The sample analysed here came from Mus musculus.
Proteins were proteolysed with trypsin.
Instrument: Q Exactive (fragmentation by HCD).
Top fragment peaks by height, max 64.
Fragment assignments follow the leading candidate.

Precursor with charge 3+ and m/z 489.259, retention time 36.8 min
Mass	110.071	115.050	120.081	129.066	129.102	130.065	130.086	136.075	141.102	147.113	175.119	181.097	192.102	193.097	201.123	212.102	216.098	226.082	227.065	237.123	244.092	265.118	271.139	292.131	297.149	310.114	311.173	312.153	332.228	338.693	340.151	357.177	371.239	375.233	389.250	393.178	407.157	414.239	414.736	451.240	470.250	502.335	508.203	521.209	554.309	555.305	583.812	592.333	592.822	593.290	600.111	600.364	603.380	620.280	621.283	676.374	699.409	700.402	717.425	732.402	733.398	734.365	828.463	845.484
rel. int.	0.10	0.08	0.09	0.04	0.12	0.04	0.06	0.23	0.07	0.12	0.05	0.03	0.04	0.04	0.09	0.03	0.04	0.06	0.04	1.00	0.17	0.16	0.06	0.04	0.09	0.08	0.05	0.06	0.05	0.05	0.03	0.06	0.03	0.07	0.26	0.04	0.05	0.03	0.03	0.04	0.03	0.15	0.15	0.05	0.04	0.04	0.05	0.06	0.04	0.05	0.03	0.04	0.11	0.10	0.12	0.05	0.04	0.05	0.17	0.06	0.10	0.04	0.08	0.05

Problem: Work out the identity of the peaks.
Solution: 147.11 y1 +K, 389.25 y2 +K(+114.04), 502.34 y3 +I, 603.38 y4 +T, 717.43 y5 +N, 845.48 y6 +Q, 265.12 b2 +TY, 393.18 b3 +Q, 508.20 b4 +D, 621.28 b5 +I, 129.10 y1-H2O, 130.09 y1-NH3, 371.24 y2-H2O, 699.41 y5-H2O, 700.40 y5-NH3, 828.46 y6-NH3, 414.24 y6-H2O(2+), 414.74 y6-NH3(2+), 592.82 y9-NH3(2+), 237.12 a2, 593.29 a5, 216.10 int NT, 244.09 int QD, 292.13 int YQ, 357.18 int QDI, 407.16 int YQD, 136.08 imm(Y)

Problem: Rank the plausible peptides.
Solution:
- TYQDIQNTIK(+114.04)K (confident, 99%)

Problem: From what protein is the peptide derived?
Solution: DNA-directed RNA polymerase II subunit RPB1 (Polr2a, P08775), residues 698 to 708.

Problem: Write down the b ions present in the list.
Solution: b2, b3, b4 and b5.

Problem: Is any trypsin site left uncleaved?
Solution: There are none.